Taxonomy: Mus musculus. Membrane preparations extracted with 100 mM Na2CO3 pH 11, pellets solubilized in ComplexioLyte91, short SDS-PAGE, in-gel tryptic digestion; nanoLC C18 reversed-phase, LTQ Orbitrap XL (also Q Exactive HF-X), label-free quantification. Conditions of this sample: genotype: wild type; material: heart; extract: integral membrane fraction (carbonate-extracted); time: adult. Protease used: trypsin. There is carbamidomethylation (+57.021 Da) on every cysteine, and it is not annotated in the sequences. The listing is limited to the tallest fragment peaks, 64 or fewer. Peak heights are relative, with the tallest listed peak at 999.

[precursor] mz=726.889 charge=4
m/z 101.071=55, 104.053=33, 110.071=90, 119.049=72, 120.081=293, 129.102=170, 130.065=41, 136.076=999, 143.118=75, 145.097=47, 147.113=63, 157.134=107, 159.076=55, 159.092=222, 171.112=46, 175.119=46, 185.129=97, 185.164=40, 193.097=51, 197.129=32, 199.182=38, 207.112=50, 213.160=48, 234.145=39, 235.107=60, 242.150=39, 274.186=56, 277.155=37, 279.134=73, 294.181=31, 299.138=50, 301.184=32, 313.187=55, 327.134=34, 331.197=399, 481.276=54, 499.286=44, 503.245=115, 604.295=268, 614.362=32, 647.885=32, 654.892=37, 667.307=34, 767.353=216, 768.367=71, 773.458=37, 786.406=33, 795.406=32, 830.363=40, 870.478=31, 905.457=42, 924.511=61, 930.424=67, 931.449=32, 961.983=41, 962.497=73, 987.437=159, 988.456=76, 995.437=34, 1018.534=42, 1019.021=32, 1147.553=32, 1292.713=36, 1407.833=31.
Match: IASGLGLAWIIGRVLYAYGYYTGDPSK, 99%
Mods: none | Explained intensity: 69% | Bonds covered: 15 of 26 | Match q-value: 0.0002 | Taxon: Mus musculus | Neutral mass: 2903.527 Da | Residues whose order the peaks leave open: I1-A2, S3-G6, L7-W9, G12-R13, L15-Y18, G23-D24
Identified fragments: 129.10 -> y1-H2O; 136.08 -> imm(Y); 143.12 -> int GL-CO; 147.11 -> y1; 157.13 -> a2; 159.08 -> int AS; 159.09 -> imm(W); 171.11 -> int GL; 185.13 -> b2; 185.16 -> int VL-CO; 207.11 -> int YA-CO; 213.16 -> int VL; 234.15 -> y2; 235.11 -> int YA; 242.15 -> int GLA; 277.16 -> int LY; 299.14 -> int YY-CO; 313.19 -> y3-H2O; 327.13 -> int YY; 331.20 -> y3; 481.28 -> b6-H2O; 499.29 -> b6; 503.25 -> y5; 604.30 -> y6; 654.89 -> b13^2; 767.35 -> y7; 905.46 -> y16^2; 930.42 -> y8; 961.98 -> y17^2; 987.44 -> y9; 1018.53 -> y18^2; 1407.83 -> b14